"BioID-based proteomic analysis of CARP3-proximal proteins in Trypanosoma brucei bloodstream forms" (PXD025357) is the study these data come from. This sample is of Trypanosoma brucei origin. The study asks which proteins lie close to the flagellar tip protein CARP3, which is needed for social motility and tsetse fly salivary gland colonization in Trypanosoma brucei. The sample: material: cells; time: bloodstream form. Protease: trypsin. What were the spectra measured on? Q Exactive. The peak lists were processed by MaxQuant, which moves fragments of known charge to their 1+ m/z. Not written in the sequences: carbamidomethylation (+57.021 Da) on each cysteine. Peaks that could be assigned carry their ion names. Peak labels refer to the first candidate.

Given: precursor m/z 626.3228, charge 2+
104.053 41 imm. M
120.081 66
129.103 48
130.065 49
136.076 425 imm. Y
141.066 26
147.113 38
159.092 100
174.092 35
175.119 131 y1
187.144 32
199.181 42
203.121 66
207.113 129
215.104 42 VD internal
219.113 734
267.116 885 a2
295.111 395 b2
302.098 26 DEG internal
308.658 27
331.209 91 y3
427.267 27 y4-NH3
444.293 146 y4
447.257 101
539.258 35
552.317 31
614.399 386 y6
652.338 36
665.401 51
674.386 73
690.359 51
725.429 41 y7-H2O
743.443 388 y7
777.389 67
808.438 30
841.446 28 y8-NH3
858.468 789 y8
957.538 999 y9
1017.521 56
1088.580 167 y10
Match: YMVDEGILGVR
Confidence: 99%
Alternative assignments: none
Mods: none
Calculated monoisotopic mass: 1250.6329 Da
Mass error: -1.5 ppm
Intensity explained: 72%
Bond coverage: 8 of 10
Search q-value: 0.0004
Taxon: Trypanosoma brucei
Measured neutral mass: 1250.631 Da